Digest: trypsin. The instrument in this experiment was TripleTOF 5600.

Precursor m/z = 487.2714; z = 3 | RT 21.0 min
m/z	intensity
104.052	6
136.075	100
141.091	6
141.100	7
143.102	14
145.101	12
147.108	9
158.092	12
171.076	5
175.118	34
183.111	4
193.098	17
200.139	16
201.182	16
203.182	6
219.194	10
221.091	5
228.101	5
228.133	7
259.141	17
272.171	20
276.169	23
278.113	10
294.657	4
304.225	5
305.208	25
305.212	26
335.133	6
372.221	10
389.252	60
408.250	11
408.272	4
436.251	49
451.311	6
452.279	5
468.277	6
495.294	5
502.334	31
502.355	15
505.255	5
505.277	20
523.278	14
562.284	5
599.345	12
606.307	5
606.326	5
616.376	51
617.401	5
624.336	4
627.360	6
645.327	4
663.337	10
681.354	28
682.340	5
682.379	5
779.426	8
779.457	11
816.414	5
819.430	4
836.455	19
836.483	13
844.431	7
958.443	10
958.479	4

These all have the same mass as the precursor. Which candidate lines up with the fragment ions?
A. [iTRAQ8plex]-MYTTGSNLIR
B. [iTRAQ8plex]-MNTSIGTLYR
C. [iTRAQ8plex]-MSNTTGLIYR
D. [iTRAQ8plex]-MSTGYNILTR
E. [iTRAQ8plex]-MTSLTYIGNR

Chosen: D ([iTRAQ8plex]-MSTGYNILTR).

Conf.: firm, 99%
Fragment annotation: 104.052 -> M immonium | 136.075 -> Y immonium | 158.092 -> y1-NH3 | 175.118 -> y1 | 193.098 -> internal-GY-CO | 200.139 -> internal-NI-CO | 221.091 -> internal-GY | 228.133 -> internal-NI | 259.141 -> y2-NH3 | 276.169 -> y2 | 278.113 -> internal-YN | 305.212 -> tag ion | 335.133 -> internal-GYN | 372.221 -> y3-NH3 | 389.252 -> y3 | 408.250 -> a1 | 436.251 -> b1 | 495.294 -> a2 | 502.334 -> y4 | 505.277 -> b2-H2O | 523.278 -> b2 | 599.345 -> y5-NH3 | 606.326 -> b3-H2O | 616.376 -> y5 | 624.336 -> b3 | 663.337 -> b4-H2O | 681.354 -> b4 | 779.426 -> y6 | 816.414 -> a5 | 819.430 -> y7-NH3 | 836.455 -> y7 | 844.431 -> b5 | 958.443 -> b6